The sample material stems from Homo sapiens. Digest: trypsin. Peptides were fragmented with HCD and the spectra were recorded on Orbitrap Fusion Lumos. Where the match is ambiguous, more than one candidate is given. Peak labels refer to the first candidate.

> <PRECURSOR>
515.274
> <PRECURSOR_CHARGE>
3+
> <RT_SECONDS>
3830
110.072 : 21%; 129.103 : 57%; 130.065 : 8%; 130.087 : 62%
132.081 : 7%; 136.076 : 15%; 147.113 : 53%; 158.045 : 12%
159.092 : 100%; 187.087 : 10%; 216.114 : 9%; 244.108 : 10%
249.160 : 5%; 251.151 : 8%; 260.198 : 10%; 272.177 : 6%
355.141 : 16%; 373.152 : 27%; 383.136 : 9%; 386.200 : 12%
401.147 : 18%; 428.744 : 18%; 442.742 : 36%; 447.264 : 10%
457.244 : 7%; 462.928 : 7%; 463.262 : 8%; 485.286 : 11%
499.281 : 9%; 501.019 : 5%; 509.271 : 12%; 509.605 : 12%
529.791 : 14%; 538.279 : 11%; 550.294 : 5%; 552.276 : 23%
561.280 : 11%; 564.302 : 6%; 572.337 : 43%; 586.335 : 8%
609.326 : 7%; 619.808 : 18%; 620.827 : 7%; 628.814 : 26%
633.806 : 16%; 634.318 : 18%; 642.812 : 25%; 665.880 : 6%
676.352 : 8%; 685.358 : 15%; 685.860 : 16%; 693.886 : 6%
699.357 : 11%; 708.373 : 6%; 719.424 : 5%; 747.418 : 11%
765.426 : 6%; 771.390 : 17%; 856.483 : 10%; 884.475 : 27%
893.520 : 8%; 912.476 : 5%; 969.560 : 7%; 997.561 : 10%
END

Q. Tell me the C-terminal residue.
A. Lysine [K].

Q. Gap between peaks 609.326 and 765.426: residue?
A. The step is 156.100; arginine (R) has residue mass 156.101 and matches it.

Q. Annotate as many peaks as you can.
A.
ion	m/z
W immonium	159.092
y(1)-NH3	130.087
y(1)-H2O	129.103
y(1)	147.113
y(9)++	572.337
a(3)	373.152
b(10)++	642.812
b(9)-H2O++	552.276
H immonium	110.072
b(3)	401.147
b(10)-H2O++	633.806
Y immonium	136.076
p-H2O+++ M+1	509.605
b(1)	158.045
p-H2O+++	509.271
b(9)++	561.280
b(11)++	699.357
y(6)-H2O	747.418
y(7)++	447.264
int(GW)	244.108
y(2)	260.198
int(GW-CO)	216.114
b(3)-H2O	383.136
y(7)	893.520
int(LH)	251.151
y(11)+++ M+1	463.262
y(11)+++	462.928
y(5)	609.326
y(11)++	693.886
y(6)	765.426

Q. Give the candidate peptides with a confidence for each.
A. (fo)-EGWLHKRGEYIK [0.85] or something unlisted [0.15]